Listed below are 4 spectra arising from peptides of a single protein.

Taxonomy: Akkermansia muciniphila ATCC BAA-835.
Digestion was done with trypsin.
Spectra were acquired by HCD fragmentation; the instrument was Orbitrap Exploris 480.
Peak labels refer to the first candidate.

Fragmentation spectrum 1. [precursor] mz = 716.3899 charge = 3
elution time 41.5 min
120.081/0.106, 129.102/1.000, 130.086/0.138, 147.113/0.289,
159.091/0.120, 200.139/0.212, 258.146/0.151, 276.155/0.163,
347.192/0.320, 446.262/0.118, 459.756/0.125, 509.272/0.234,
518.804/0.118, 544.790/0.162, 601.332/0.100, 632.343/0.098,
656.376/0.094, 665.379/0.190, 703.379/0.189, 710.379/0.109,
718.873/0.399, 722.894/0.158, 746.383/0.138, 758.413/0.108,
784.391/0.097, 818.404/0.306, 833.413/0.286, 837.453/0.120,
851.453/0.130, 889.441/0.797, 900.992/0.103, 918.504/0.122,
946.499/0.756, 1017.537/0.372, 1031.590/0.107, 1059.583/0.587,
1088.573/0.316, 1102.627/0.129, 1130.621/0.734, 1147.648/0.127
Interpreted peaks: 120.081 (imm(F)), 129.102 (y1-18), 130.086 (y1-17), 147.113 (y1), 159.091 (imm(W)), 200.139 (internal-AK), 258.146 (y2-18), 276.155 (y2), 347.192 (y3), 446.262 (y4), 509.272 (y9^2), 544.790 (y10^2), 601.332 (y11^2), 632.343 (y5), 656.376 (b12-18^2), 665.379 (b12^2), 703.379 (y6), 710.379 (precursor-18^3), 722.894 (b13^2), 746.383 (b6), 758.413 (b14^2), 818.404 (y7), 833.413 (b7), 851.453 (b15^2), 889.441 (y8), 900.992 (b16^2), 918.504 (a8), 946.499 (b8), 1017.537 (y9), 1031.590 (a9), 1059.583 (b9), 1088.573 (y10), 1102.627 (a10), 1130.621 (b10)
Plausible peptides:
1. LAERFESLLAKADAWVAEK: 0.99

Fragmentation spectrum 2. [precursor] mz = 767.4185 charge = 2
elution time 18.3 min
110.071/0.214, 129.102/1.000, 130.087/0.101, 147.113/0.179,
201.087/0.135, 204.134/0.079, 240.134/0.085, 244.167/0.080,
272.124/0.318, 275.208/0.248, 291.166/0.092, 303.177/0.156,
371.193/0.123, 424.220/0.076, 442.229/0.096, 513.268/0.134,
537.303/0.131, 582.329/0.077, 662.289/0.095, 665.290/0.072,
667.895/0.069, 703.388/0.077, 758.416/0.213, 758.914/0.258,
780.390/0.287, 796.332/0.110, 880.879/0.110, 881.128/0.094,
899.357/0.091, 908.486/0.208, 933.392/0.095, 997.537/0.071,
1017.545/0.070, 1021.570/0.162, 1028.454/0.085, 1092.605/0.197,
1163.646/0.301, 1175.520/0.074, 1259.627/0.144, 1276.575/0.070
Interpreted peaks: 129.102 (y1-18), 130.087 (y1-17), 147.113 (y1), 201.087 (b2), 272.124 (b3), 275.208 (y2), 371.193 (b4), 424.220 (b5-18), 442.229 (b5), 513.268 (b6), 537.303 (y4), 582.329 (y11^2), 758.416 (precursor-18^2), 758.914 (precursor-18^2+i), 780.390 (y7), 908.486 (y8), 997.537 (b11), 1021.570 (y9), 1092.605 (y10), 1163.646 (y11), 1259.627 (b13)
Plausible peptides:
1. EAAVAALKGADFDKK: 0.99

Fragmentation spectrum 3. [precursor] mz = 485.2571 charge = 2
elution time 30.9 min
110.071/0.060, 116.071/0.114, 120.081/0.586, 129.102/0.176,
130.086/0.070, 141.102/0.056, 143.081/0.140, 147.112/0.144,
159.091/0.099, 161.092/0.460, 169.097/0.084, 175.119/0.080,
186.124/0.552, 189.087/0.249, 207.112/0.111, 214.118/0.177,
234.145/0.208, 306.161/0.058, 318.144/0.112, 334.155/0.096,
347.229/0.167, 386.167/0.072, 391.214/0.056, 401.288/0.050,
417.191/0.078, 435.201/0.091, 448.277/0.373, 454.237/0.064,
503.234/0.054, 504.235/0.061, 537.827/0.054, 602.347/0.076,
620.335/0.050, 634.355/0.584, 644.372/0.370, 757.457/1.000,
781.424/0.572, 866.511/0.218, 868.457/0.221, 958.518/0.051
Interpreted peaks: 120.081 (imm(F)), 129.102 (y1-18), 130.086 (y1-17), 147.112 (y1), 159.091 (imm(W)), 161.092 (a2), 189.087 (b2), 234.145 (y2), 306.161 (internal-FW-28), 318.144 (b3-18), 334.155 (internal-FW), 347.229 (y3), 391.214 (y6^2), 417.191 (internal-FWT-18), 435.201 (internal-FWT), 448.277 (y4), 634.355 (y5), 781.424 (y6), 868.457 (y7)
Plausible peptides:
1. TSFWTLSK: 0.99

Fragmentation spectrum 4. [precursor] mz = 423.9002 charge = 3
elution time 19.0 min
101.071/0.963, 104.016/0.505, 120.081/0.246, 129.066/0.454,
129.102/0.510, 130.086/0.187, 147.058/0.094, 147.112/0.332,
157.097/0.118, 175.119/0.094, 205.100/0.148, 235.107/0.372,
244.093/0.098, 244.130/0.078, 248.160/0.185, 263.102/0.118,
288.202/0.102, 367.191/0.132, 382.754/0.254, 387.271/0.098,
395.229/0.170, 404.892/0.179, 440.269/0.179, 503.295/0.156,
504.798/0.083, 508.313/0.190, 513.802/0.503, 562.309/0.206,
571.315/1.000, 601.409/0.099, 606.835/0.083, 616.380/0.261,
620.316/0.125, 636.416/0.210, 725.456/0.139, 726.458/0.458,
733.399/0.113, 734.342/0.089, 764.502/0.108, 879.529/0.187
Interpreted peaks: 101.071 (a2), 120.081 (imm(F)), 129.066 (b2), 129.102 (y1-18), 130.086 (y1-17), 147.112 (y1), 235.107 (internal-DF-28), 244.093 (b3), 244.130 (internal-DK), 248.160 (y2), 263.102 (internal-DF), 382.754 (y6^2), 395.229 (y3), 404.892 (y10^3), 440.269 (y7^2), 504.798 (y8-18^2), 508.313 (y4), 513.802 (y8^2), 562.309 (y9-18^2), 571.315 (y9^2), 606.835 (y10^2), 764.502 (y6), 879.529 (y7)
Plausible peptides:
1. GADFDKKLFTK: 0.99

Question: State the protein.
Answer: Methylmalonyl-CoA mutase (Amuc_1984, B2UNS9).

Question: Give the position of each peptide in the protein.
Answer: EAAVAALKGADFDKK (27-41), GADFDKKLFTK (35-45), TSFWTLSK (317-324), LAERFESLLAKADAWVAEK (537-555).

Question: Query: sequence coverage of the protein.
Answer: 46 of the 684 residues, or 7%.